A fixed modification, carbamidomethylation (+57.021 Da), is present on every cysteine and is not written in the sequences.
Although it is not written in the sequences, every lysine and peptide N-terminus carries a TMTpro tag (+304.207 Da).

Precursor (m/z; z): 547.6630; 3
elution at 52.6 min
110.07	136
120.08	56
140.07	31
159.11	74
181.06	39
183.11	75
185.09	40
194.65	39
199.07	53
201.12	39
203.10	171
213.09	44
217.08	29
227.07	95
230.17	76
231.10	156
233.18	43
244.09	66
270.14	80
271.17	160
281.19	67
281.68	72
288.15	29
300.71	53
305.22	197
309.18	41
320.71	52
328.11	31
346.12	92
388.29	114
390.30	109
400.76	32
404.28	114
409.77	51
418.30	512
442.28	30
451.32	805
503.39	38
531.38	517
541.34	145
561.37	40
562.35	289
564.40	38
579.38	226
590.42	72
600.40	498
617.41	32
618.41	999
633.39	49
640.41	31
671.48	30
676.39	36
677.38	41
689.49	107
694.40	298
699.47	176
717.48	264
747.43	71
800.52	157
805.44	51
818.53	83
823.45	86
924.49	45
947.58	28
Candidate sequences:
1. LLSVTEDQK [99%]
Modified residues: only the fixed ones
Formula: C60[13C]14H127N13[15N]4O23
Error: +1.8 ppm
Cleavages seen: 8 of 8
Species: Homo sapiens
Assigned peaks: 618.41: b3, 451.32: y1, 531.38: b2, 418.30: b1, 600.40: b3-H2O, 694.40: y3, 562.35: y2-NH3, 717.48: b4, 579.38: y2, 305.22: tag ion, 699.47: b4-H2O, 203.10: TE-CO internal, 800.52: b5-H2O, 231.10: TE internal, 390.30: a1, 689.49: a4, 346.12: TED internal, 823.45: y4, 818.53: b5, 270.14: SVT-H2O internal, 183.11: LS-H2O internal, 281.68: y2-NH3++, 590.42: a3, 244.09: DQ internal, 805.44: y4-H2O, 924.49: y5, 213.09: TE-H2O internal, 677.38: y3-NH3, 561.37: y2-H2O, 201.12: LS internal, 503.39: a2, 676.39: y3-H2O, 328.11: TED-H2O internal, 288.15: SVT internal, 947.58: b6

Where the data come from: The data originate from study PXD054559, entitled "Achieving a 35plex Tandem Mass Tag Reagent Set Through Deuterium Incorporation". Organism of origin: Homo sapiens. Recorded for this sample: material: cells. Digestion enzyme: trypsin. Fragmentation was done with HCD.